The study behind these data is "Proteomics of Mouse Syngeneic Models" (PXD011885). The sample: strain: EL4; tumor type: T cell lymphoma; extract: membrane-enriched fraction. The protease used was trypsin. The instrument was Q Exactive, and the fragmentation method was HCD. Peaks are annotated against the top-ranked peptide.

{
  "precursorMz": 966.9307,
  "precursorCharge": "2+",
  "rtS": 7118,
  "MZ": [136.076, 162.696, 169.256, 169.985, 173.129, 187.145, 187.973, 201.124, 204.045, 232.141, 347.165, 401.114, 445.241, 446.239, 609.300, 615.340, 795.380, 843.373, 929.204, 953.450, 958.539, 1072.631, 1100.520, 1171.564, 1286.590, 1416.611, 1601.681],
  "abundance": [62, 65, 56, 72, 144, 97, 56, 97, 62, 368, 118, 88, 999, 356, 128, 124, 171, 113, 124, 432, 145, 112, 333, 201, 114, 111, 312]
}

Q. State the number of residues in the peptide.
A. 17 amino acid residues.

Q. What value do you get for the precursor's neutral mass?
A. 1931.847 Da, where the mass equals 2 times (m/z − 1.00728).

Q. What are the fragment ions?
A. 953.450 [y8]; 232.141 [y2]; 446.239 [y4]; 1100.520 [y9]; 1601.681 [y14]; 1171.564 [y10]; 795.380 [y6]; 173.129 [a2]; 609.300 [y5]; 347.165 [y3]; 1286.590 [y11]; 201.124 [b2]; 136.076 [Y immonium]

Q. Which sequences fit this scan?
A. SLMGEEDAFSAWYVDGR
ID confidence: 99%

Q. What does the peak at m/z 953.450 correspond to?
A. m/z 953.450, ion y8, the last 8 residues (SAWYVDGR), charge 1+.

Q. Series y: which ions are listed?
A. y2, y3, y4, y5, y6, y8, y9, y10, y11 and y14.